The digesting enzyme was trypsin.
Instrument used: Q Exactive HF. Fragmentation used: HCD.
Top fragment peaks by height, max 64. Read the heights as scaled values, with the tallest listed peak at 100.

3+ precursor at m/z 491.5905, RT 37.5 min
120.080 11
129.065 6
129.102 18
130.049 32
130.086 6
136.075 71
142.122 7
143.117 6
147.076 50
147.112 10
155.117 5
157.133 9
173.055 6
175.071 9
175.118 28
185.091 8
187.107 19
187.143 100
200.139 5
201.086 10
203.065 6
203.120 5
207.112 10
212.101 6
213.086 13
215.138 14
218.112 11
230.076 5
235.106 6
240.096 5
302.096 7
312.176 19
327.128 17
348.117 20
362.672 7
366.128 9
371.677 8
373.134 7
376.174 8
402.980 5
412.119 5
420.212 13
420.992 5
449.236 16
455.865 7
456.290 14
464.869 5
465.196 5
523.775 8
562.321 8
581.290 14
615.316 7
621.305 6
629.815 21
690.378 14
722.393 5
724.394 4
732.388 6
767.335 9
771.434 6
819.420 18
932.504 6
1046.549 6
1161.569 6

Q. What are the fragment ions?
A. {"175.118": "y1", "312.176": "y2", "449.236": "y3", "562.321": "y4", "690.378": "y5", "819.420": "y6", "932.504": "y7", "1046.549": "y8", "523.775": "y8 2+", "629.815": "y10 2+", "420.212": "y10 3+", "215.138": "b2", "581.290": "b10 2+", "621.305": "y10-NH3 2+", "187.143": "a2", "327.128": "int PDN"}

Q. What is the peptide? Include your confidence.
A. TIPDNLEQLHHR - confident